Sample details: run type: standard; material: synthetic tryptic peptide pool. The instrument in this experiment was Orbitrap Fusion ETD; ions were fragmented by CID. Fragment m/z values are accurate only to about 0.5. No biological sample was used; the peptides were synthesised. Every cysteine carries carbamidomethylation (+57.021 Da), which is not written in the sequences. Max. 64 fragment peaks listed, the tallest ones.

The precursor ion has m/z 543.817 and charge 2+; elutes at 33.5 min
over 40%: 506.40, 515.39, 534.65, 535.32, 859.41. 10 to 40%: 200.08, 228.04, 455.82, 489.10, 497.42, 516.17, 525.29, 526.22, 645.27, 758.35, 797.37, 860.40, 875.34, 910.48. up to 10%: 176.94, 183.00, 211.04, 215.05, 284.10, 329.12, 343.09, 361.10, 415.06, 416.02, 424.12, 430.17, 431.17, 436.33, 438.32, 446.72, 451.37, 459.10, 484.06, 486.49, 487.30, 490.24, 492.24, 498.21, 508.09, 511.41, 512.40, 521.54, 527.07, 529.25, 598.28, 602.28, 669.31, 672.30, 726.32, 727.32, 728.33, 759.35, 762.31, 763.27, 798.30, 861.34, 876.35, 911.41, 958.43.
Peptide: NLTIRAGALTG
Posterior probability: 99%
Molecular formula: C46H83N15O15
Bonds covered: 9 of 10
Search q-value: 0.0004
Measured neutral mass: 1085.619 Da
Order taken from the database: N1-L2
Fragment matches:
parent-H2O++ 534.65
y9+ 859.41
b10++ 506.40
b9+ 910.48
y8+ 758.35
b2+ 228.04
y9+ M+1 860.40
y7+ 645.27
a2+ 200.08
b8+ 797.37
y6+ 489.10
b9++ 455.82
b9+ M+1 911.41
b7+ 726.32
b5+ 598.28
b4-H2O+ 424.12
b3+ 329.12
y2+ 176.94
b2-NH3+ 211.04
y8+ M+1 759.35
y9++ 430.17
b7+ M+1 727.32
b6+ 669.31
y4-H2O+ 343.09
y4+ 361.10
y6+ M+1 490.24
b8+ M+1 798.30